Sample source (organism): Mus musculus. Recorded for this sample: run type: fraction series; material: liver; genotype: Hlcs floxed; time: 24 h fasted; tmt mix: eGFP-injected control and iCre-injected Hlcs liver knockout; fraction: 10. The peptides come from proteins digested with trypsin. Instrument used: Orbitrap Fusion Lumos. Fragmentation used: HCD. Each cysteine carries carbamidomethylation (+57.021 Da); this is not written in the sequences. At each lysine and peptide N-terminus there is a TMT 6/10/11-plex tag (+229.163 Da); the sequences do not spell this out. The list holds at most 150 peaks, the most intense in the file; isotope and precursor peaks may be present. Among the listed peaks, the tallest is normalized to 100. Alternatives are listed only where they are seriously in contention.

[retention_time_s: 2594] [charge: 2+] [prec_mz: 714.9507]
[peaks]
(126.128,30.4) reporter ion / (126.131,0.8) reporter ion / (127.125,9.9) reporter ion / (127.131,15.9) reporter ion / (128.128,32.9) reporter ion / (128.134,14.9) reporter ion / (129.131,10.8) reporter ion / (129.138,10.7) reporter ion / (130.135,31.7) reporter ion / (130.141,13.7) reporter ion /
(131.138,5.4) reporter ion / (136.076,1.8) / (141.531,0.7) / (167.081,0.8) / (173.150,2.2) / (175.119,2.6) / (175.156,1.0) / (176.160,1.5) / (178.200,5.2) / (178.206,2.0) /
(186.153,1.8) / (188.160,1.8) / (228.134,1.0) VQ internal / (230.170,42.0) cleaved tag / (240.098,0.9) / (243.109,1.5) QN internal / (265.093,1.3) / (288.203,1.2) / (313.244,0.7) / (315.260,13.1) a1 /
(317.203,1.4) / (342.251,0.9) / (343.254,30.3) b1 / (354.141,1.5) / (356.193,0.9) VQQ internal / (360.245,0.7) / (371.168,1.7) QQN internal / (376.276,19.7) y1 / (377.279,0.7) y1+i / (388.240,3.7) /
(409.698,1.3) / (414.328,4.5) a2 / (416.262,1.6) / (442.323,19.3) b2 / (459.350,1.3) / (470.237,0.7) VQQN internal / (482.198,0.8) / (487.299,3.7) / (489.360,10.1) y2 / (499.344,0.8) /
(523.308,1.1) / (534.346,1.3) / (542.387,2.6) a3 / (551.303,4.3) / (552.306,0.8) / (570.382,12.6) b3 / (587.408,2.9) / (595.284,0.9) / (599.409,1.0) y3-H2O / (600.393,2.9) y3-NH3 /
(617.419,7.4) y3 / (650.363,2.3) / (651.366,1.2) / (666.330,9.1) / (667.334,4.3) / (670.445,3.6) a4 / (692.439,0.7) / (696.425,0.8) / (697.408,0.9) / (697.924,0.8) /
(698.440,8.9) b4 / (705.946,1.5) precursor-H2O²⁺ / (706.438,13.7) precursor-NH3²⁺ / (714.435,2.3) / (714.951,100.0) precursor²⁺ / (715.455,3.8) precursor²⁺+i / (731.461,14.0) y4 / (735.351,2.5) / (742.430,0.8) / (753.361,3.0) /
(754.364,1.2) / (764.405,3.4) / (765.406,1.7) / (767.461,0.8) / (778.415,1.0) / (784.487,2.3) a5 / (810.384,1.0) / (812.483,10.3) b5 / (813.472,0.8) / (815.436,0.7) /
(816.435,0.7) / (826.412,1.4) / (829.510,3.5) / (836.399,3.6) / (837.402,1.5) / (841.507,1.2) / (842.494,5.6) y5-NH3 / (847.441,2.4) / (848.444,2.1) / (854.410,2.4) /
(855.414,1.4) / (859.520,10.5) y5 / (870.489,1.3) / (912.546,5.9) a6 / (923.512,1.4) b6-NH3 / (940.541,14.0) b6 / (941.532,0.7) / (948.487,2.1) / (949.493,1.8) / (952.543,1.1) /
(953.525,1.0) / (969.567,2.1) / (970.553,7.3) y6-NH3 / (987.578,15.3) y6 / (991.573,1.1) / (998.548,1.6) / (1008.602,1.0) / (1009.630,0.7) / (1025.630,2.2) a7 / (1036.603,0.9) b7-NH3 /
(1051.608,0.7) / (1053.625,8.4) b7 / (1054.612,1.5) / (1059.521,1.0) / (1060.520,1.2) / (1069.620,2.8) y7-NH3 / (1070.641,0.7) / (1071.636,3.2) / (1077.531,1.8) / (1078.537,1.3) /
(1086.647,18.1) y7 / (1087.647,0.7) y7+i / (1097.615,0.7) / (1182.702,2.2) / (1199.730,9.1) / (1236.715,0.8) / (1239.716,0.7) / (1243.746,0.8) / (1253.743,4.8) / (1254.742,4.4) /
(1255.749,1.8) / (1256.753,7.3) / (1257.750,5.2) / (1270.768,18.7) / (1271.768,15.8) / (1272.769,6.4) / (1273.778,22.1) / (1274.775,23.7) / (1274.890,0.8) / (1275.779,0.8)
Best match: LVQQNQLK
ID confidence: firm, 99%
Alternatives: -
Mods: only the fixed ones | Formula: C58[13C]8H115N15[15N]2O17 | Theoretical neutral mass: 1427.8866 Da | Precursor error: +0.2 ppm | Protein match: Molybdenum cofactor biosynthesis protein 1 (Mocs1, Q5RKZ7) | Residues: 521-528 | Organism: Mus musculus | Residues the ladder does not order: none